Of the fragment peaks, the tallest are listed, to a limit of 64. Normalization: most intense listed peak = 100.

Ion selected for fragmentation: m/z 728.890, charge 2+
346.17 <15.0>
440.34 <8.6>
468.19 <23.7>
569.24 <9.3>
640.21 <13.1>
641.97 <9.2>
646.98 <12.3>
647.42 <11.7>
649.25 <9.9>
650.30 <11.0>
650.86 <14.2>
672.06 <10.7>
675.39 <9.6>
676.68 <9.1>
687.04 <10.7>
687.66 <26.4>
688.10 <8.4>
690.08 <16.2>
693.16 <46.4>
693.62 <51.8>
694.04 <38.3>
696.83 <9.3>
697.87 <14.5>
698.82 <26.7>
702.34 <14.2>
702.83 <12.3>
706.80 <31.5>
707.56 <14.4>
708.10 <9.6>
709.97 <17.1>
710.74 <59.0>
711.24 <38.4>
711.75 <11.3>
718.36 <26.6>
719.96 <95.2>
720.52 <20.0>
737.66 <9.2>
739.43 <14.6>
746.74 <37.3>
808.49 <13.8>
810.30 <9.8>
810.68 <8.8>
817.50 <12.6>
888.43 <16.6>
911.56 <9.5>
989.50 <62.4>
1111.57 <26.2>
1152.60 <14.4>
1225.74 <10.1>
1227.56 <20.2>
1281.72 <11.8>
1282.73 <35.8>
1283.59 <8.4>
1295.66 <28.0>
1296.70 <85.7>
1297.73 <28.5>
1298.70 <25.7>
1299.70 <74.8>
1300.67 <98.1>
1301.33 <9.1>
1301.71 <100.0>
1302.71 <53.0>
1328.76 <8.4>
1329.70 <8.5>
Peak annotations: y3+ = 346.17; a1+ = 440.34; b1+ = 468.19; b2+ = 569.24; y6+ = 647.42; y7+ = 718.36; precursor-H2O++ = 719.96; b4+ = 739.43; y8+ = 817.50; y9+ = 888.43; b6+ = 911.56; y10+ = 989.50; b8+ = 1111.57; b9+ = 1225.74; b10+ = 1282.73; b10+ isotope = 1283.59
Sequence: [TMTpro]-YTAVATAENGR
Reliability: confident, 99%
Other candidates: -
Modifications: a TMTpro tag on the N-terminus | Theoretical neutral mass: 1455.7642 Da | Explained intensity: 24% | Bond coverage: 9 of 10 | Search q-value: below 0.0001 | Precursor neutral mass: 1455.765 Da | Residues the ladder does not order: A7-E8

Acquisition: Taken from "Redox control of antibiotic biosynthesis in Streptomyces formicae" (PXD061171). Origin (species): Streptomyces formicae. Recorded for this sample: material: whole-cell biomass; medium: SFM agar; time: 5 days growth. Proteolysis: trypsin. The peptide ions were fragmented by CID; the mass spectrometer was Orbitrap Eclipse. Fragment masses are of low resolution, good to about 0.5 m/z.